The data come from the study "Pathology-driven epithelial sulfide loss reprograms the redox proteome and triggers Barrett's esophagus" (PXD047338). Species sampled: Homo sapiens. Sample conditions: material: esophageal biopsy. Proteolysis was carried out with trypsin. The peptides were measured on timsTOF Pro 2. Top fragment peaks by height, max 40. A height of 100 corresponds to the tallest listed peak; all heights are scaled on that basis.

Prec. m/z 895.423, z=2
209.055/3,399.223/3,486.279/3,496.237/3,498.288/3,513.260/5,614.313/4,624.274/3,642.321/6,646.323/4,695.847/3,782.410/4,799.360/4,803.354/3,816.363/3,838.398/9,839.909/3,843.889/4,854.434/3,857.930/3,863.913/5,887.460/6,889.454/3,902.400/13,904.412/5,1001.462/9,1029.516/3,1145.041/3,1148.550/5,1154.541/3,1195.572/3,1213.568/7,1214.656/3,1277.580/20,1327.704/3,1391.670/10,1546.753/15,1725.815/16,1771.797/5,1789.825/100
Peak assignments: y7 (902.400), y8 (1001.462), y9 (1148.550), y10 (1277.580), y11^2 (695.847), y13 (1546.753), y14^2 (838.398), b5 (513.260), b6 (642.321), b5-NH3 (496.237), b14-H2O^2 (799.360), a6 (614.313), internal EGVI (399.223)
Peptide matches:
#1 NEGVIEFVSYSDM[Oxidation]KR (99%)
PTMs: oxidation on M13 | Chemical formula: C77H120N20O27S | Calculated monoisotopic mass: 1788.8353 Da | Bond coverage: 7 of 14 | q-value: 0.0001 | Source protein: Serine/arginine-rich splicing factor 4 (SRSF4, Q08170) | Residues: 141-155 | Residues whose order the peaks leave open: G3-V4, S9-R15